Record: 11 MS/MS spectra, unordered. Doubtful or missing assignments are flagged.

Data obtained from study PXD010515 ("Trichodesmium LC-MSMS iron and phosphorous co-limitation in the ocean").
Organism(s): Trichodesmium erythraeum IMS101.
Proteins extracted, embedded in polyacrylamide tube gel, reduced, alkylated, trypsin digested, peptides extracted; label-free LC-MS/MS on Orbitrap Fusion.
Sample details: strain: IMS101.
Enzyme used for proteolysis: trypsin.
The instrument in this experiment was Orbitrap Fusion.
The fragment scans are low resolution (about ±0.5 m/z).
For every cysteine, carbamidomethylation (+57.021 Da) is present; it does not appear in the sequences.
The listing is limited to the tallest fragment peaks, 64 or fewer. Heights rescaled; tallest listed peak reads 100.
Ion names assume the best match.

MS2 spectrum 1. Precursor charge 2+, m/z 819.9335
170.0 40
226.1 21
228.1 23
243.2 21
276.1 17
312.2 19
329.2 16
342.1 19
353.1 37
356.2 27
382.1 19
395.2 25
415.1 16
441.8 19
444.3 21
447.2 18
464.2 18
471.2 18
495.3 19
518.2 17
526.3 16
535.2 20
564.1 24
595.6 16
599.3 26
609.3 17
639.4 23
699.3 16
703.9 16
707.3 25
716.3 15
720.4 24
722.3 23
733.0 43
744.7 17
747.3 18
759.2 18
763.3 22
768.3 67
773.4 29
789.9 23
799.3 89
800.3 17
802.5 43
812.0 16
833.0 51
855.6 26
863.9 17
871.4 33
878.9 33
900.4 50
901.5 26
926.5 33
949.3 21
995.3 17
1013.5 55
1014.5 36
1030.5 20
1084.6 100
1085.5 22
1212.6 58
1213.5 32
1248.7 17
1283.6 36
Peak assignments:
  395.2 y3 +YGR
  599.3 y5 +GF
  799.3 y7 +SL
  900.4 y8 +T
  1013.5 y9 +L
  1084.6 y10 +A
  1212.6 y11 +Q
  1283.6 y12 +A
  763.3 y14(2+) +NQ
  228.1 b2 +IN
  356.2 b3 +Q
  609.3 b6-17
  722.3 b7-17
  800.3 y7+i
  901.5 y8+i
  1014.5 y9+i
  1085.5 y10+i
  1213.5 y11+i
Likeliest peptide: INQAQALTSLGFYGR
ID confidence: 99%

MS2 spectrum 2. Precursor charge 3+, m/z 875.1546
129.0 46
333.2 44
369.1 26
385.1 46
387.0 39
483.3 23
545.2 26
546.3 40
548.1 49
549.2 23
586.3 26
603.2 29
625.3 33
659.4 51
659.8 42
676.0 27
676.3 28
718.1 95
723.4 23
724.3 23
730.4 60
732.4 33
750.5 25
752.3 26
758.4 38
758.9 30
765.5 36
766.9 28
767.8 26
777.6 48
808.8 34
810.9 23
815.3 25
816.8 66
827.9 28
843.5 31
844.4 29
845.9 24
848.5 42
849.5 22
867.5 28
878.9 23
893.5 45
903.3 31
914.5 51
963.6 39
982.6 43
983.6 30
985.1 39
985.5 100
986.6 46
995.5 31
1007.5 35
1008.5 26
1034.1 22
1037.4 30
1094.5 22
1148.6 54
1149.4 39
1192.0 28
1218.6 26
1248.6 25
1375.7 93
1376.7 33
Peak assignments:
  676.3 y6
  848.5 y8 +GD
  995.5 y9 +F
  1094.5 y10 +V
  1375.7 y13 +PAL
  1192.0 y22(2+)
  982.6 b9
  1248.6 b11 +HE
  765.5 b14(2+) +PAL
  815.3 b15(2+) +V
  129.0 y1-18
  723.4 b7-18
  548.1 y15(3+) or y10(2+)
  849.5 y8+i
  983.6 b9+i
  1376.7 y13+i
Likeliest peptide: KLGISEIQLHEPALVFGDSSNLKK
ID confidence: 90%

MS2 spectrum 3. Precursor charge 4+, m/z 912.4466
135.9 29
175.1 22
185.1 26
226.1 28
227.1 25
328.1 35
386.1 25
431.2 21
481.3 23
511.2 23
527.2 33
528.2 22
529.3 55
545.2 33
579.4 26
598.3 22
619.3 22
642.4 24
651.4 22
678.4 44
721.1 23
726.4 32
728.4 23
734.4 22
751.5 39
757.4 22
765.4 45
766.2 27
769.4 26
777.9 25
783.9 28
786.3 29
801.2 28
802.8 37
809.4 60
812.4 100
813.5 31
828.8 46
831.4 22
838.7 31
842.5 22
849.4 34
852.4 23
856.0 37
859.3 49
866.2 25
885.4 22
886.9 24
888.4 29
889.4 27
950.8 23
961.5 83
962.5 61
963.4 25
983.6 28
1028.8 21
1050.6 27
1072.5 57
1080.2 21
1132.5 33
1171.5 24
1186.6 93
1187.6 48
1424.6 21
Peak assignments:
  678.4 y6
  765.4 y7 +S
  961.5 y9 +PV
  481.3 y9(2+)
  545.2 y10(2+) +Q
  1186.6 y11 +P
  185.1 a2
  838.7 y15(2+) or b16(2+)
  135.9 imm. Y
  962.5 y9+i
  1187.6 y11+i
Likeliest peptide: LVYASSSSVYGNAETFPTPETVCPQPVSPYGITK
ID confidence: 60%
Close rivals: anything else [40%]

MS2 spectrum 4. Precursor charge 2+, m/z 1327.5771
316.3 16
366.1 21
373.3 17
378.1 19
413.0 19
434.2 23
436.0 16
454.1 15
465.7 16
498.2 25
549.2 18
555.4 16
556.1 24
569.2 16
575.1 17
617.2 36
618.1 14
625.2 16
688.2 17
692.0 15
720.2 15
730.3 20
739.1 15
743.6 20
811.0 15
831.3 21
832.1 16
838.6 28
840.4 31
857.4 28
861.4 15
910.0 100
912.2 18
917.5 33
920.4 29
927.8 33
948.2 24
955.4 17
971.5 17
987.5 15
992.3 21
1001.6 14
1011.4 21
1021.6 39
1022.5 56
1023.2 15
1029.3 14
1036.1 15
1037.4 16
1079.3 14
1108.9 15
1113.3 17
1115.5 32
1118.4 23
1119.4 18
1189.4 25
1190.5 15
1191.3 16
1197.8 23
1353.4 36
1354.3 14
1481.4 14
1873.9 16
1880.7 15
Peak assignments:
  857.4 y7
  971.5 y8 +N
  1118.4 y9 +F
  1189.4 y10 +A
  730.3 b7
  831.3 b8 +T
  1119.4 y9+i
  1190.5 y10+i
Likeliest peptide: GLDGEEETPQFVYAFNNYCGTSR
ID confidence: 90%

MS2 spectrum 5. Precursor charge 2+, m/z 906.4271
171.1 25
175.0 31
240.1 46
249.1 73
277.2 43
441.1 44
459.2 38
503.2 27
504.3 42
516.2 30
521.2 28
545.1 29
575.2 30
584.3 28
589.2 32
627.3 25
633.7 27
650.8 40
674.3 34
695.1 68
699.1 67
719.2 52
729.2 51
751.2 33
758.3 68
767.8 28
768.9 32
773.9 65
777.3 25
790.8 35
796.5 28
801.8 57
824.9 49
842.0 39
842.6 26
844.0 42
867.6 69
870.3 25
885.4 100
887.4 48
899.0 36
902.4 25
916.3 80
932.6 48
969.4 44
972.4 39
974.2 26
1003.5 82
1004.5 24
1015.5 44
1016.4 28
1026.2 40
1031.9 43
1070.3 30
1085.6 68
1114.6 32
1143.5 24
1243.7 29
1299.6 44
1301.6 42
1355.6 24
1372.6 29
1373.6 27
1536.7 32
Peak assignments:
  175.0 y1 +R
  758.3 y5
  887.4 y6 +E
  1015.5 y7 +K
  1114.6 y8 +V
  1243.7 y9 +E
  1372.6 y10 +E
  824.9 y12(2+) +IY
  277.2 b2 +YI
  870.3 y6-17
  1355.6 y10-17
  249.1 a2
  1016.4 y7+i
  1373.6 y10+i
Likeliest peptide: YIYEEVKEYEYQR
ID confidence: 99%

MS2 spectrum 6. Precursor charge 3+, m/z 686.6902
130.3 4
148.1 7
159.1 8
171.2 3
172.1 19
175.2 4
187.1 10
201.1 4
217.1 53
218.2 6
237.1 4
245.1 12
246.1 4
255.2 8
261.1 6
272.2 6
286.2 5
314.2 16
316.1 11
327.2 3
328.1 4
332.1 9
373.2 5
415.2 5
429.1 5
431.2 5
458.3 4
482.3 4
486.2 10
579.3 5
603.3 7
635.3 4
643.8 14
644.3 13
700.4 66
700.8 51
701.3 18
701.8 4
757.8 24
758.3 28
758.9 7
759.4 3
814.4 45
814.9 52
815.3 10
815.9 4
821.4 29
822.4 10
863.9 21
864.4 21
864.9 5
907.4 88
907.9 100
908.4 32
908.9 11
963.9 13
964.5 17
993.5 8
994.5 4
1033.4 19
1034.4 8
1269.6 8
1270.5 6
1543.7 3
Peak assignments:
  175.2 y1 +R
  272.2 y2 +P
  172.1 y3(2+) +A
  603.3 y5 +PY
  821.4 y7 +MS
  1033.4 y9 +PD
  643.8 y11(2+) +PR
  700.4 y12(2+) +L
  758.3 y13(2+) +D
  814.9 y14(2+) +L
  864.4 y15(2+) +V
  907.9 y16(2+) +S
  964.5 y17(2+) +L
  245.1 b2 +ML
  332.1 b3 +S
  431.2 b4 +V
  255.2 y2-17
  1269.6 y11-17
  314.2 b3-18
  217.1 a2
  822.4 y7+i
  1034.4 y9+i
  1270.5 y11-17+i
Likeliest peptide: MLSVLDLPRPDMSPYAPR
ID confidence: 99%

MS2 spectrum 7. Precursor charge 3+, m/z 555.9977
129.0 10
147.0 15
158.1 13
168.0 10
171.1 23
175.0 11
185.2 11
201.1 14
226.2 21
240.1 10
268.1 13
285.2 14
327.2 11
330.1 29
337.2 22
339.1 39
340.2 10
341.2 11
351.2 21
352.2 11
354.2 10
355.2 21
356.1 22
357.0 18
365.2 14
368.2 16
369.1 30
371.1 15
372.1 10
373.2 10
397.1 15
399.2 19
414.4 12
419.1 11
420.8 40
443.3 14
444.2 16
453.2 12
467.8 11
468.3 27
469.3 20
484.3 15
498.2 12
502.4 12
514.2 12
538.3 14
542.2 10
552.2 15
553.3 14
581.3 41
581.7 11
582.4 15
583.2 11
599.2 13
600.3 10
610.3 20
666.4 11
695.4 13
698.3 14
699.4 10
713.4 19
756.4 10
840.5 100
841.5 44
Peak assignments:
  147.0 y1 +K
  502.4 y4 +ELL
  840.5 y7 +PQL
  420.8 y7(2+)
  201.1 b2 +IS
  330.1 b3 +E
  443.3 b4 +I
  542.2 b5 +V
  713.4 b7 +NG
  841.5 y7+i
Likeliest peptide: ISEIVNGLPQLELLK
ID confidence: 99%

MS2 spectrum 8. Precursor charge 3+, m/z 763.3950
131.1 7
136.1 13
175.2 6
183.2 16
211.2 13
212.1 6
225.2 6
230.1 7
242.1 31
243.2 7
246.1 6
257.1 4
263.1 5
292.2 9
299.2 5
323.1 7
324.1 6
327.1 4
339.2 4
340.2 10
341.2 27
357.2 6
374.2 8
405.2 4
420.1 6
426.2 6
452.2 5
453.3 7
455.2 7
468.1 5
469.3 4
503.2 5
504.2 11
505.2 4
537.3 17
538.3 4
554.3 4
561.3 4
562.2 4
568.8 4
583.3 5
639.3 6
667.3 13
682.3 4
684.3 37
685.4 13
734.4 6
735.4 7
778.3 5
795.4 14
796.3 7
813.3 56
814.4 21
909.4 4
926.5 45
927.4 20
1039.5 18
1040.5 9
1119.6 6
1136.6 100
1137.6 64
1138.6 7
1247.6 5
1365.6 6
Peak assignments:
  175.2 y1 +R
  246.1 y2 +A
  374.2 y3 +Q
  537.3 y4 +Y
  684.3 y5 +F
  813.3 y6 +E
  926.5 y7 +I
  1039.5 y8 +L
  1136.6 y9 +P
  568.8 y9(2+)
  1365.6 y11 +TQ
  242.1 b2 +LQ
  341.2 b3 +V
  504.2 b4 +Y
  667.3 b5 +Y
  795.4 b6 +Q
  357.2 y3-17
  909.4 y7-17
  1119.6 y9-17
  1247.6 y10-17
  225.2 b2-17
  323.1 b3-18
  778.3 b6-17
  639.3 a5
  136.1 imm. Y
  505.2 b4+i
  538.3 y4+i
  685.4 y5+i
  814.4 y6+i
  927.4 y7+i
  1040.5 y8+i
  1137.6 y9+i
Likeliest peptide: LQVYYQQTQPLIEFYQAR
ID confidence: 99%

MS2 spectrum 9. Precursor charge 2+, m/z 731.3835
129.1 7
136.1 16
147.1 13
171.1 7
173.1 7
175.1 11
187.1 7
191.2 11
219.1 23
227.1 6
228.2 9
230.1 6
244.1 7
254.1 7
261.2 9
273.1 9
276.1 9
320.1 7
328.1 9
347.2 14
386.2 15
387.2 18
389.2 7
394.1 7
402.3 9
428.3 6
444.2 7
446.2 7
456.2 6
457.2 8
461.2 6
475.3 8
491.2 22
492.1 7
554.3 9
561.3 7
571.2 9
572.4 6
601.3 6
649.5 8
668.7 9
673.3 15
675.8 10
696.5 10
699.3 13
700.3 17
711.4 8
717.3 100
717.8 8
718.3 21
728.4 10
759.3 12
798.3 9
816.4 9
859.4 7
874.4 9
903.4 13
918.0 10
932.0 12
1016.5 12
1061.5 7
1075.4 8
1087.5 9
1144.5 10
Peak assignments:
  147.1 y1 +K
  261.2 y2 +N
  491.2 y4 +TE
  717.3 y6 +PE
  816.4 y7 +V
  903.4 y8 +S
  1016.5 y9 +L
  1087.5 y10 +A
  1144.5 y11 +G
  219.1 b2 +FA
  446.2 b5 +VGA
  129.1 y1-18
  244.1 y2-17
  699.3 y6-18
  700.3 y6-17
  428.3 b5-18
  191.2 a2
  347.2 a4
  492.1 y4+i
Likeliest peptide: FAVGALSVPETENK
ID confidence: 99%

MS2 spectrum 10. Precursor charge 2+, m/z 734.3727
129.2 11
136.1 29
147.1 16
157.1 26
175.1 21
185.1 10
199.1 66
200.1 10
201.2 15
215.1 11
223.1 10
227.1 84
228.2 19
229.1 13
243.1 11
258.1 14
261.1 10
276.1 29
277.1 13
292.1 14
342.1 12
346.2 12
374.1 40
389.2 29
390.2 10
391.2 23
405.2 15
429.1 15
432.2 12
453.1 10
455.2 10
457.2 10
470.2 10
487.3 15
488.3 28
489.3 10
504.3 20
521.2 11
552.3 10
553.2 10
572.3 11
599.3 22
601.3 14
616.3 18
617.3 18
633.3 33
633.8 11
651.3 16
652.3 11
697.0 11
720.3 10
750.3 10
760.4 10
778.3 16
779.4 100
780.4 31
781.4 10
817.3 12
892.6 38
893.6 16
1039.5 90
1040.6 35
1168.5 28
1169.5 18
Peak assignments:
  147.1 y1 +K
  276.1 y2 +E
  389.2 y3 +L
  488.3 y4 +V
  616.3 y5 +Q
  779.4 y6 +Y
  892.6 y7 +L
  1039.5 y8 +F
  1168.5 y9 +E
  633.3 y10(2+) +P
  429.1 b4
  258.1 y2-18
  175.1 a2
  136.1 imm. Y
  390.2 y3+i
  489.3 y4+i
  780.4 y6+i
  893.6 y7+i
  1040.6 y8+i
  1169.5 y9+i
Likeliest peptide: SDPEFLYQVLEK
ID confidence: 99%

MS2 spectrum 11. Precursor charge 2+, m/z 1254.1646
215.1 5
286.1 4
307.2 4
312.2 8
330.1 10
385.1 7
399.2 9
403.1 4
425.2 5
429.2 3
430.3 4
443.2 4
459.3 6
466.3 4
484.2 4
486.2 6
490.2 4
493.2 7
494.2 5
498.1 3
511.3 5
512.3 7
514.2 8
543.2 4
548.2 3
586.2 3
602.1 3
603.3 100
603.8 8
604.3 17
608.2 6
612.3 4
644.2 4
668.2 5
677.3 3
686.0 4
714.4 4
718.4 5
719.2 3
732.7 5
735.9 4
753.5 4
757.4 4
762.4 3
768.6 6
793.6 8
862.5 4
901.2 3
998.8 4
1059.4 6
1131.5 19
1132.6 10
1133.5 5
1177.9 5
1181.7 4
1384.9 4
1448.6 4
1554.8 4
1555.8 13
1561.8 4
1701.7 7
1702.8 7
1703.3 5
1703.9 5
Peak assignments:
  603.3 y5
  718.4 y6 +D
  1131.5 y11
  1561.8 y15
  330.1 b3 +LDT
  443.2 b4 +L
  312.2 b3-18
  425.2 b4-18
  612.3 b6-17
  514.2 a5
  714.4 a7
  1132.6 y11+i
Likeliest peptide: LDTLVSIFGLGM[Oxidation]LPTGSADPFALR
ID confidence: 90%